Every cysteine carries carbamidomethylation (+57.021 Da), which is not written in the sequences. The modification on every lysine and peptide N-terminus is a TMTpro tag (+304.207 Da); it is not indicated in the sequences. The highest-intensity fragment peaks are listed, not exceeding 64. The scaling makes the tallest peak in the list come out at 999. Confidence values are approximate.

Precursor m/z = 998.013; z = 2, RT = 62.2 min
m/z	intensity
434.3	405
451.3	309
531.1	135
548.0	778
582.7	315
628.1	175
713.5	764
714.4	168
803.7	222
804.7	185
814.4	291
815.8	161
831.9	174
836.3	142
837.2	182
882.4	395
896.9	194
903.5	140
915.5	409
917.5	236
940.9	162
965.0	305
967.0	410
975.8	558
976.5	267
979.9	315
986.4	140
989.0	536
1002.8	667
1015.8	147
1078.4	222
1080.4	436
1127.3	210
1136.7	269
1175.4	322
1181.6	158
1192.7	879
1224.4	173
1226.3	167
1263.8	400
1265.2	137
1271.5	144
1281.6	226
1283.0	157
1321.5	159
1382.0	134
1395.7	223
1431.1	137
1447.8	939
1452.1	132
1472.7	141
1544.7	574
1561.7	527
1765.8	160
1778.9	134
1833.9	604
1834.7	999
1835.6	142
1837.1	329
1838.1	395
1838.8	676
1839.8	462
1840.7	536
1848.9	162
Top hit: ENPSANYTTMMK (prob. 0.99)
Mods: only the fixed ones
Matched intensity: 37%
Protein match: Sulfotransferase 1 family member D1 (Sult1d1, Q3UZZ6)
Stretches of unproven order: P3-S4
Fragment matches:
451.3: y1
713.5: y3
814.4: y4
915.5: y5
1078.4: y6
1192.7: y7
1263.8: y8
1447.8: y10
1561.7: y11
434.3: b1
803.7: b5
917.5: b6
1080.4: b7
1181.6: b8
1544.7: b11
1395.7: b10-H2O
531.1: y6-H2O^2+ or b2-NH3
989.0: precursor-H2O^2+

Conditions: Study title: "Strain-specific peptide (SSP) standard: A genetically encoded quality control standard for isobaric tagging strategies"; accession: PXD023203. The sample was taken from Mus musculus. The sample: material: liver; mixed channels: liver from 8 mouse strains (129S1/SvImJ, A/J, C57BL/6J, CAST/EiJ, NOD/ShiLtJ, NZO/HlLtJ, PWK/PhJ, WSB/EiJ). Peptides were generated by digestion with trypsin. For these measurements the instrument was Orbitrap Eclipse and fragmentation was done by CID. MS2 resolution: low (0.5 m/z tolerance).